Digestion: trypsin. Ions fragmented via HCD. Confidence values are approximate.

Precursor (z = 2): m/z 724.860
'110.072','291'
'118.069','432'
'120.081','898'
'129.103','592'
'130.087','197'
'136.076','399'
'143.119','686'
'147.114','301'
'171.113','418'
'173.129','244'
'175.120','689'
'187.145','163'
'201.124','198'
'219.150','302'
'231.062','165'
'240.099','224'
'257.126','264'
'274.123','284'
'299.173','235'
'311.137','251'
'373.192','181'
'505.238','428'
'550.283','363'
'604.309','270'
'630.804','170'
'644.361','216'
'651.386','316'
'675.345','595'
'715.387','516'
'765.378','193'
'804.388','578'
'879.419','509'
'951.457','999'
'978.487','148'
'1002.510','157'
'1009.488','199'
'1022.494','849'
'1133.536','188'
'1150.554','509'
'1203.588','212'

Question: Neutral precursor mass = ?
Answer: Result 1447.705 Da; calc: (m/z − 1.00728) × 2.

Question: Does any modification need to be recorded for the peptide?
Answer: None to report.

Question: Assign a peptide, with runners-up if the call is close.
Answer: GLQQAFEAVSNER - 0.99

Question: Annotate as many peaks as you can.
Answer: 175.120 (y1) | 505.238 (y4) | 604.309 (y5) | 675.345 (y6) | 804.388 (y7) | 951.457 (y8) | 1022.494 (y9) | 1150.554 (y10) | 171.113 (b2) | 299.173 (b3) | 1133.536 (y10-17) | 630.804 (y11-18^2+) | 143.119 (a2) | 257.126 (internal QQ) | 120.081 (imm(F))

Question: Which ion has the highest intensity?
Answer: For m/z 951.457, the assignment is y8: the last 8 residues (FEAVSNER), charge 1+.

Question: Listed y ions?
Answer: y1, y4, y5, y6, y7, y8, y9 and y10.

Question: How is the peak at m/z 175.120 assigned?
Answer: The peak at m/z 175.120 belongs to y1, i.e. the last residue (R), charge 1+.